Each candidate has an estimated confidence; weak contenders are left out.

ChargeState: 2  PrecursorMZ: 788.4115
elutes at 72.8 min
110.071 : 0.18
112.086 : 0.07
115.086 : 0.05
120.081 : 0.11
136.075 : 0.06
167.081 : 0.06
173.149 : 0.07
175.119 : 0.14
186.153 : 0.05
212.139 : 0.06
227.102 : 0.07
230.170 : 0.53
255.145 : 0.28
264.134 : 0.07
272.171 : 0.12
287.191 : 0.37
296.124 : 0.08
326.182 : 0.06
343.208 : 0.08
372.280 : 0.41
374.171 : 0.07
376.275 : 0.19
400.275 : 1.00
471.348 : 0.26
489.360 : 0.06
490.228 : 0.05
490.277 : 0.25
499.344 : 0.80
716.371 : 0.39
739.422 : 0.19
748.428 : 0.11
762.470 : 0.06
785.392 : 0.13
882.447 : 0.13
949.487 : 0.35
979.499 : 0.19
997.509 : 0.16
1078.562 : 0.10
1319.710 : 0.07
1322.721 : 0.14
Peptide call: [TMT6plex]-GLVPPS[Phospho]PEFAPR [0.99]
Formula: C67[13C]4H112N16[15N]O21P
Error: +1.5 ppm
Explained intensity: 76%
Backbone bonds with an ion: 8 of 11
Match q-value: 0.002
Species: Homo sapiens
Precursor neutral mass: 1574.808 Da
Cleavage: one end was not made by the enzyme
Fragment assignments: imm(R-NH3) 112.086, imm(F) 120.081, y1+ 175.119, internal-PE 227.102, intact tag 230.170, y2-NH3+ 255.145, y2+ 272.171, b1+ 287.191, y3-NH3+ 326.182, y3+ 343.208, a2+ 372.280, internal-PEF 374.171, b2+ 400.275, a3+ 471.348, y4+ 490.277, b3+ 499.344, y6+ 716.371, p-H3PO4++ 739.422, b6-H3PO4+ 762.470, y7-H3PO4+ 785.392, y8-H3PO4+ 882.447, y9-H3PO4+ 979.499, y10-H3PO4+ 1078.562

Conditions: Sample species: Homo sapiens. Enzyme: trypsin. Note that the instrument was Q Exactive.